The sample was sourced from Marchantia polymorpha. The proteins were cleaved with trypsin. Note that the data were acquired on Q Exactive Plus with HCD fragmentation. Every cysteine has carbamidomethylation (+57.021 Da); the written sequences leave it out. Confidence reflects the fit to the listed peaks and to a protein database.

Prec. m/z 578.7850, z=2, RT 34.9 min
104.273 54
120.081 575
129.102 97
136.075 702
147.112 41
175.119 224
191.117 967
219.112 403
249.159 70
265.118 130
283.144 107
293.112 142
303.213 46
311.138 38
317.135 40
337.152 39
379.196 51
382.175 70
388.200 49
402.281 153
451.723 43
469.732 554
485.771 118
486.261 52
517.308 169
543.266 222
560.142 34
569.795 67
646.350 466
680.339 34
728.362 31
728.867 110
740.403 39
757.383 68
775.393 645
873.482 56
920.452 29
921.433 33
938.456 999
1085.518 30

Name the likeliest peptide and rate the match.
AFYEEDVKR (firm, 99%)

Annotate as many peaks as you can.
120.081 = F immonium | 136.075 = Y immonium | 175.119 = y1 | 191.117 = a2 | 219.112 = b2 | 265.118 = internal YE-CO | 283.144 = internal FY-CO | 293.112 = internal YE | 303.213 = y2 | 311.138 = internal FY | 379.196 = y6-H2O++ | 382.175 = b3 | 388.200 = y6++ | 402.281 = y3 | 469.732 = y7++ | 517.308 = y4 | 543.266 = y8++ | 646.350 = y5 | 757.383 = y6-H2O | 775.393 = y6 | 920.452 = y7-H2O | 921.433 = y7-NH3 | 938.456 = y7 | 1085.518 = y8

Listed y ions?
y1, y2, y3, y4, y5, y6, y7 and y8.